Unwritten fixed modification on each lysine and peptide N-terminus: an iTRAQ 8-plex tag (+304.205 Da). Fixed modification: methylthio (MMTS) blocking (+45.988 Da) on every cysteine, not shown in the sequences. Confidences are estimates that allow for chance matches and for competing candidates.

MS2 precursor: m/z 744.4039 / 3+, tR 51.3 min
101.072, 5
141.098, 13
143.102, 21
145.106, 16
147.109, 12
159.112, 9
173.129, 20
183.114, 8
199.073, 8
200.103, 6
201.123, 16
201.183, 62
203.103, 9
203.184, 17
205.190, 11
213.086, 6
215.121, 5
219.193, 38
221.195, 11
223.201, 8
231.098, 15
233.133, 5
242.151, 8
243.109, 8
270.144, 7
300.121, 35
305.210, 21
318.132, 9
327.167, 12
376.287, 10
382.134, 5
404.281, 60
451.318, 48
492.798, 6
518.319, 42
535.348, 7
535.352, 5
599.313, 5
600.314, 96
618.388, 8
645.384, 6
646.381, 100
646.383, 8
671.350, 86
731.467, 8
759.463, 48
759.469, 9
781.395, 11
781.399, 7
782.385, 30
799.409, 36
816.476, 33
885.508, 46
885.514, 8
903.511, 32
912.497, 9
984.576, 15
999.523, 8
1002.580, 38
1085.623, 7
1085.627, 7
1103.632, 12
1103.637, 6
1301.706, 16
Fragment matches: 600.314 = y(2); 671.350 = y(3); 404.281 = b(1); 451.318 = y(1); 885.508 = b(6)-H2O; 518.319 = b(2); 1002.580 = b(7); 799.409 = y(4); 300.121 = internal-TES-H2O; 816.476 = b(5); 903.511 = b(6); 782.385 = y(4)-NH3; 305.210 = tag ion; 173.129 = internal-VT-CO; 1301.706 = b(10)-H2O; 201.123 = internal-VT; 984.576 = b(7)-H2O; 231.098 = internal-TE; 376.287 = a(1); 912.497 = y(5); 759.469 = b(4); 318.132 = internal-TES; 203.103 = internal-TE-CO; 618.388 = a(3); 731.467 = a(4); 242.151 = internal-QI; 243.109 = internal-NQ; 646.383 = b(3); 183.114 = internal-VT-H2O; 999.523 = y(6); 1085.627 = b(8)-H2O; 781.399 = y(4)-H2O; 213.086 = internal-TE-H2O; 1103.637 = b(8); 200.103 = internal-QA; 101.072 = immonium Q
What it could be:
1) VNQIGSVTESLQACK: 0.90
2) VNQIGSVTESIQACK: 0.05
These differ only by I and L, which have the same mass.
PTMs: only the fixed ones
Theoretical neutral mass: 2230.1911 Da
Mass error: -0.5 ppm
Measured neutral mass: 2230.190 Da
Order not shown by the fragments: none

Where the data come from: The sample comes from Homo sapiens. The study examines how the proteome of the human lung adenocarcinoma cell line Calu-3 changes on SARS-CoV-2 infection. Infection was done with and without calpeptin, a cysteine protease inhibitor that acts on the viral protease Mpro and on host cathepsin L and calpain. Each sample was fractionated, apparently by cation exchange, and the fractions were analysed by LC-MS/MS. Proteins were subjected to digestion with trypsin. The mass spectrometer was TripleTOF 5600.